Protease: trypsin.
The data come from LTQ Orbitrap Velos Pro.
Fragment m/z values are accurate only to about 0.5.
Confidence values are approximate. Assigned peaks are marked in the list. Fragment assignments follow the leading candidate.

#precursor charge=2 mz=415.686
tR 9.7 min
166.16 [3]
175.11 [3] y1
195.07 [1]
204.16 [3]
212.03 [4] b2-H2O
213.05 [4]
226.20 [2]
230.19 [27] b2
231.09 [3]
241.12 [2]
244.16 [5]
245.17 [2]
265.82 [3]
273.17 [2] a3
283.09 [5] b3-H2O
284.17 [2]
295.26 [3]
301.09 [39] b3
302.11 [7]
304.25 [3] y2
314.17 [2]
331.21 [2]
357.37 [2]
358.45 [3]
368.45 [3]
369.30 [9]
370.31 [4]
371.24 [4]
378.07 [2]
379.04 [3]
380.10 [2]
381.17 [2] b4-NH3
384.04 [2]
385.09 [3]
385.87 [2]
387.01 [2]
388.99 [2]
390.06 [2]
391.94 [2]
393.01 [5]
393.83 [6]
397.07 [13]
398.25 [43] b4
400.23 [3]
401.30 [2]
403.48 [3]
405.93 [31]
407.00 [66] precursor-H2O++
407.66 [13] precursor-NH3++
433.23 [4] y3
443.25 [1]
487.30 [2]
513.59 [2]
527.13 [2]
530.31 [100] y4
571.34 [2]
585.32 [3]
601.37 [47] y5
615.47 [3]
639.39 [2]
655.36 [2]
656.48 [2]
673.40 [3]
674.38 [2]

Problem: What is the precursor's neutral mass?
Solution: Using (m/z − 1.00728) × 2, the mass is 829.357 Da.

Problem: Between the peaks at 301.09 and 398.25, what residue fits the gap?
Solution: Gap 97.16: proline (P), residue mass 97.05.

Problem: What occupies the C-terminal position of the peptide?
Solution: Arginine, R.

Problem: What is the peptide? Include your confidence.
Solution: DNAPEER
How sure: firm, 99%

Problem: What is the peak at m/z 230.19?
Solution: m/z 230.19 is b2: the first 2 residues (DN), charge 1+.

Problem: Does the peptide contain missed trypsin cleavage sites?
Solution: Missed cleavages: none.

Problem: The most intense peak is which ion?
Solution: At m/z 530.31 the ion is y4, which denotes the last 4 residues (PEER), charge 1+.